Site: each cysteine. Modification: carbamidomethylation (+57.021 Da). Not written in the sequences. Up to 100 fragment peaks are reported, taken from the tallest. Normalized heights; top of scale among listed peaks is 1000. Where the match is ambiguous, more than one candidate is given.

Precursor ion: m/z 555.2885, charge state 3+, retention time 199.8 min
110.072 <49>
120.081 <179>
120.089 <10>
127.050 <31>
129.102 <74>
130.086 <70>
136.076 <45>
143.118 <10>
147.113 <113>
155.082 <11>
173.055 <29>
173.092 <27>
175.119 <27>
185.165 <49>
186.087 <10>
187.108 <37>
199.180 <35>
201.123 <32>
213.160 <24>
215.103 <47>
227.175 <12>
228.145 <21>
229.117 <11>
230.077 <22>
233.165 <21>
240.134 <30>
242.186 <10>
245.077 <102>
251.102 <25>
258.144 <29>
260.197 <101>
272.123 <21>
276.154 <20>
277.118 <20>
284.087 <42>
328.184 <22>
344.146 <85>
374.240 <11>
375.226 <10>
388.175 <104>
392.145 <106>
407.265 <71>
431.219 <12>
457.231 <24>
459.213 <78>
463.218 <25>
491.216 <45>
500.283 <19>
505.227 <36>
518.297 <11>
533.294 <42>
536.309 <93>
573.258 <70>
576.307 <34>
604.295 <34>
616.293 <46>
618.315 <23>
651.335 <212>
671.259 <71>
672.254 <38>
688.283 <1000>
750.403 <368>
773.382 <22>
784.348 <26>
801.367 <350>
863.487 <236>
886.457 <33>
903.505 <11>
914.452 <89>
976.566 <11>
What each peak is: 147.113: y1, 260.197: y2, 407.265: y3, 536.309: y4, 651.335: y5, 750.403: y6, 863.487: y7, 976.566: y8, 228.145: b2, 388.175: b3, 459.213: b4, 573.258: b5, 688.283: b6, 801.367: b7, 914.452: b8, 129.102: y1-H2O, 130.086: y1-NH3, 242.186: y2-H2O, 518.297: y4-H2O, 671.259: b6-NH3, 784.348: b7-NH3, 431.219: a4, 886.457: a8, 185.165: LV-CO internal, 186.087: AN internal, 187.108: VD-CO internal, 199.180: LL-CO internal, 201.123: DL-CO internal, 213.160: LV internal, 215.103: VD internal, 227.175: LL internal, 229.117: DL internal, 230.077: ND internal, 245.077: DE internal, 277.118: EF internal, 328.184: LVD internal, 344.146: VDE internal, 392.145: DEF internal, 457.231: LVDE internal, 491.216: VDEF internal, 505.227: DEFL internal, 120.081: imm. F
First choice: RACANDLLVDEFLK
Chance of being right: 0.99
Close rivals: none in contention
Modified residues: only the fixed ones; Chemical formula: C72H118N20O23S; Theoretical neutral mass: 1662.8399 Da; Mass error: +2.2 ppm; Share of listed intensity explained: 85%; Backbone bonds with an ion: 12 of 13; Protein: Mitogen-activated protein kinase kinase kinase 5 (MAP3K5, Q99683); Location: 926-939

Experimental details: In terms of species, the sample is from Homo sapiens. Experimental condition: strain: HEK293T; material: cells; method: Q Exactive, data-dependent MS/MS. Cleaved with trypsin. Fragmentation used: HCD.